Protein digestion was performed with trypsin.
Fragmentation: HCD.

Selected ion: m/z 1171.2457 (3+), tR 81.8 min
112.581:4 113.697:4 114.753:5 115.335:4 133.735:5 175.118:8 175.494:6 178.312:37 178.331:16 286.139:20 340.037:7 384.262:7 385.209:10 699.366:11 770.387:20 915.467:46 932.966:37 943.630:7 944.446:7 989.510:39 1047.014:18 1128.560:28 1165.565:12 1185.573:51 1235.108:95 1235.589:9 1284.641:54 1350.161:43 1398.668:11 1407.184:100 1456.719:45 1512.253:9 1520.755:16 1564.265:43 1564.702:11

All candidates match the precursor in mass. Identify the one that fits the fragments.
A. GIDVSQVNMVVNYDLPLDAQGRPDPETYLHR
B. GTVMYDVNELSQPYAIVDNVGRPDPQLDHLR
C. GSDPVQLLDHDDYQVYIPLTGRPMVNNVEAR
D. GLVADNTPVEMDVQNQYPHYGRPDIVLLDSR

Option: A; peptide: GIDVSQVNMVVNYDLPLDAQGRPDPETYLHR.

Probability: 0.99
Annotated peaks: 175.118 y1, 915.467 y7, 770.387 y13^2, 932.966 y16^2, 989.510 y17^2, 1047.014 y18^2, 1128.560 y19^2, 1185.573 y20^2, 1235.108 y21^2, 1284.641 y22^2, 1350.161 y23^2, 1407.184 y24^2, 1456.719 y25^2, 1520.755 y26^2, 1564.265 y27^2, 286.139 b3, 385.209 b4, 699.366 b7, 944.446 b9, 1398.668 y24-17^2, 1165.565 p-17^3